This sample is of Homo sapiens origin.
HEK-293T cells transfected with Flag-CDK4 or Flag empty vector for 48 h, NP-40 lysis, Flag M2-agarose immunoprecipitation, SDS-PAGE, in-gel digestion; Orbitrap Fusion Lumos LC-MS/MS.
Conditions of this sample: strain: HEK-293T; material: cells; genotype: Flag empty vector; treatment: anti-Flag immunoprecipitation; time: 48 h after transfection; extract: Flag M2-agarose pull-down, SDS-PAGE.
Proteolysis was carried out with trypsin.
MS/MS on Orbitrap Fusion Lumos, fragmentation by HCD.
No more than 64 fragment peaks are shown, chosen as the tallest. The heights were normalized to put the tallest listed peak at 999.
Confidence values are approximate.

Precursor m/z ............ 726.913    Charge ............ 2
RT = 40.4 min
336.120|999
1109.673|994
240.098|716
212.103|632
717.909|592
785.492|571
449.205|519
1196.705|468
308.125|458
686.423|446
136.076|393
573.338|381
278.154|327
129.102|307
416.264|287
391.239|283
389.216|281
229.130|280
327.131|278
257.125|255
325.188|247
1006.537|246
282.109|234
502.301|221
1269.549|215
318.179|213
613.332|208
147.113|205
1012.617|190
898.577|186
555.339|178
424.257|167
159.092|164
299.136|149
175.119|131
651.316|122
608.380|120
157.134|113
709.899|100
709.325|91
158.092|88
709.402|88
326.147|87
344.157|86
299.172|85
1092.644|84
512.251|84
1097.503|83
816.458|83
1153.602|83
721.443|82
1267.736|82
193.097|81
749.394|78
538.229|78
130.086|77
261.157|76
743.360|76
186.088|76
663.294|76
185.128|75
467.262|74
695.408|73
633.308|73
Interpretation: (+57.02)-QASPNIVIALAGNK
Certainty: 70%
Peaks accounted for: 129.102 is y1-H2O, 130.086 is y1-NH3, 147.113 is y1, 157.134 is int(IA-CO), 158.092 is a1, 185.128 is int(IA), 186.088 is b1, 212.103 is int(PN), 229.130 is a2, 240.098 is b2-NH3, 257.125 is b2, 261.157 is y2, 299.136 is int(SPN), 318.179 is y3, 325.188 is int(PNI), 326.147 is b3-H2O, 327.131 is b3-NH3, 344.157 is b3, 389.216 is y4, 424.257 is int(PNIV), 502.301 is y5, 538.229 is b5-NH3, 555.339 is y11++, 573.338 is y6, 608.380 is int(PNIVIA), 651.316 is b6-NH3, 686.423 is y7, 717.909 is parent-H2O++, 749.394 is b7-H2O, 785.492 is y8, 898.577 is y9, 1012.617 is y10, 1092.644 is y11-NH3, 1109.673 is y11, 1196.705 is y12, 1267.736 is y13